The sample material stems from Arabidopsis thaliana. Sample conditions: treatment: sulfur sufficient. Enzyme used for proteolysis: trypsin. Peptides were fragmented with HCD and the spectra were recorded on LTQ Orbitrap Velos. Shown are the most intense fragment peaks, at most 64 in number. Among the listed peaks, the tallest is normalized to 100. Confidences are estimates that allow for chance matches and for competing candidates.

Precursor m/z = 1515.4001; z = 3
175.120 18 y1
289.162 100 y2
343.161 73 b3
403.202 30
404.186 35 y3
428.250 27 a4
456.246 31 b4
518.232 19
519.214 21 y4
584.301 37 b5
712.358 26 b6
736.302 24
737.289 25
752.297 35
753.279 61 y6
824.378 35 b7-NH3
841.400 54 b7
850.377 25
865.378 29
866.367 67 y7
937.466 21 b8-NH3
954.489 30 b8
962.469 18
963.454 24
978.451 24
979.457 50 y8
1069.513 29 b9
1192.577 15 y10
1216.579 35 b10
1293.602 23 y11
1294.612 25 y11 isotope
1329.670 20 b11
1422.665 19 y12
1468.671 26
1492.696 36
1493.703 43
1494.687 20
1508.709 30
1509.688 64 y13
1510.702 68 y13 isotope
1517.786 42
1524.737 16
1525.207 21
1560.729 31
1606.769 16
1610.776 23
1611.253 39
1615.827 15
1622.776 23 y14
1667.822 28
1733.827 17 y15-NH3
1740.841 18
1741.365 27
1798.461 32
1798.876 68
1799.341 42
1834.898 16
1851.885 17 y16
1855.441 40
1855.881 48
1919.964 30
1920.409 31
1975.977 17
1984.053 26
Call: LDNLQQEIDFLTALYQAELSQMQTQISETNVILSM[Oxidation]DN[Deamidated]NR
How sure: 90%
Mods: oxidation on M35 and deamidation on N37
Elemental formula: C193H311N51O71S2
Precursor error: +1.1 ppm
Intensity explained: 50%
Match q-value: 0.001
Precursor neutral mass: 4543.178 Da
Stretches of unproven order: L1-N3, T12-Q23, T24-Q25, N30-V31, S34-M35